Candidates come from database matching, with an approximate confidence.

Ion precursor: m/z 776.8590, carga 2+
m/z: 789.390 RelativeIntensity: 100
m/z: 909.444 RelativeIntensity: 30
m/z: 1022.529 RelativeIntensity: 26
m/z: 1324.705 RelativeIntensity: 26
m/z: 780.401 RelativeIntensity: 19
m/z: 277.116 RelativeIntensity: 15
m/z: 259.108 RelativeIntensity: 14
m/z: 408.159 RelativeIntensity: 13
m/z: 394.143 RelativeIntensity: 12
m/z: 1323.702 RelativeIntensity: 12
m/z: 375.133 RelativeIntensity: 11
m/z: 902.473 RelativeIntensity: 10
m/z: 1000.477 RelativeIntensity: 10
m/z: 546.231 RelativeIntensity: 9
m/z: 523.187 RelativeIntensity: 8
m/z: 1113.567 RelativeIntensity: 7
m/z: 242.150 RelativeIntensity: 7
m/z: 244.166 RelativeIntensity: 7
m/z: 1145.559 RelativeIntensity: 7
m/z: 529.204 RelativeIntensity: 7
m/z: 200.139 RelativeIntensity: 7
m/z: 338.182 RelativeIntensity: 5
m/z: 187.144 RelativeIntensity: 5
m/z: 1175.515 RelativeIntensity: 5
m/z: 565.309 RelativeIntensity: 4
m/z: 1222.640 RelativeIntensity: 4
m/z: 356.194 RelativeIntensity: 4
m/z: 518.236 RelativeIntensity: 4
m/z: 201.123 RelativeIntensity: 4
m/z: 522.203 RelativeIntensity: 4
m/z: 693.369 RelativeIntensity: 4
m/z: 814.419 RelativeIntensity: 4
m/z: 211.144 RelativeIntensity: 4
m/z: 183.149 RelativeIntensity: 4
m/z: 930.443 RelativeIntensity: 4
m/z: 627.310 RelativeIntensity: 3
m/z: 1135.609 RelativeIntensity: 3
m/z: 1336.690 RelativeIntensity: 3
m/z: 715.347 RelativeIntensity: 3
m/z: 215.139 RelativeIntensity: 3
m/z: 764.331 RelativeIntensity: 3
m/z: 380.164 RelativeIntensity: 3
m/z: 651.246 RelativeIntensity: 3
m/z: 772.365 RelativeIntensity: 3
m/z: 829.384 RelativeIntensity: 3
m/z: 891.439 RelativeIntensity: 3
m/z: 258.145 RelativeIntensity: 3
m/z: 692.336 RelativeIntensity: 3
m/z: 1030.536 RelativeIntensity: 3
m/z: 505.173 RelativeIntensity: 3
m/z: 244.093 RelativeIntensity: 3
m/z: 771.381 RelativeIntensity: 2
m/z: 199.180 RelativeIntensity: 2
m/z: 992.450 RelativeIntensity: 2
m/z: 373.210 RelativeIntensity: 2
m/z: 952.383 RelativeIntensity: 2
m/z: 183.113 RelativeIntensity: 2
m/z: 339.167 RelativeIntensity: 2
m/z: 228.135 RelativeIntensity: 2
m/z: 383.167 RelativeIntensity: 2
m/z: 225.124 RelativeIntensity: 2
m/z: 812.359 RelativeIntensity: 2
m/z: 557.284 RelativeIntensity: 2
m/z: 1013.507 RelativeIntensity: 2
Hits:
1. (ac)-SFMDQIPGGGNYPK, probability 99%
Elemental formula: C69H101N17O22S | Mass error: +0.4 ppm | Cleavages seen: 7 of 13 | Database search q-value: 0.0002 | Neutral mass: 1551.703 Da | Residues the ladder does not order: S1-F2, G8-Y12, P13-K14
Ions assigned:
789.390	y8
277.116	b2
259.108	b2-H2O
408.159	b3
394.143	internal FMD
375.133	internal MDQ
902.473	y9
546.231	internal PGGGNY
523.187	b4
244.166	y2
1145.559	y11
522.203	internal FMDQ
764.331	b6
380.164	a3
651.246	b5
772.365	y8-NH3
692.336	y7
1030.536	y10
505.173	b4-H2O
383.167	internal PGGGN
1013.507	y10-NH3

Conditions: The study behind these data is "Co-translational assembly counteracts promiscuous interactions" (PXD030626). The sample was sourced from Saccharomyces cerevisiae. Experimental condition: material: affinity pull-down eluate. The enzyme used for digestion was trypsin. Instrument: Orbitrap Fusion Lumos. Fragment m/z values are singly charged equivalents where a charge could be assigned, and as recorded otherwise.